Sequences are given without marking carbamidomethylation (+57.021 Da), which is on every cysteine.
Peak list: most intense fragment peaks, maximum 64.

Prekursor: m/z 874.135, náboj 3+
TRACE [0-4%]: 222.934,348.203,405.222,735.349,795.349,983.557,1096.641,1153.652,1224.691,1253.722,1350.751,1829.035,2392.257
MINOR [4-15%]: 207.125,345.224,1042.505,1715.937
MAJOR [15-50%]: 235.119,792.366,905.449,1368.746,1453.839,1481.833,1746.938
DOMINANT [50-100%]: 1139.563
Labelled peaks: internal PH-CO = 207.125, internal PH = 235.119, y3 = 345.224, internal IPH = 348.203, internal GIPH = 405.222, y7 = 735.349, y8 = 792.366, y9 = 905.449, b9 = 983.557, y10 = 1042.505, b10 = 1096.641, y11 = 1139.563, b11 = 1153.652, b12 = 1224.691, b14-H2O = 1350.751, b14 = 1368.746, a15 = 1453.839, b15 = 1481.833, b17 = 1715.937, b18 = 1829.035, y24 = 2392.257
ID: LDLIRVESGLGASGIPHIGSMGDAVR - probable
Elemental formula: C112H190N34O36S; Monoisotopic mass: 2619.3803 Da; Cleavages seen: 12 of 25; Order taken from the database: L1-D2, L3-G9, S13-G14, S20-D23, A24-R26

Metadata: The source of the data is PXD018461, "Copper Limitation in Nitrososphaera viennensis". This sample is of Nitrososphaera viennensis EN76 origin. Biomass filtered, bead-beating lysis, TRIzol protein extraction, methanol/acetone wash, in-solution Lys-C/trypsin digestion, desalting; 0.5 µg peptides on EASY-Spray C18, label-free DDA HCD on Q Exactive Plus. Recorded for this sample: strain: EN76; material: cells; treatment: copper limitation (TETA chelator); time: 13 days; extract: TRIzol protein extract. The peptides result from digestion with trypsin. The experiment used Q Exactive Plus as its mass spectrometer. Multiply charged fragments may be listed at their singly charged m/z, since the data were charge-deconvoluted.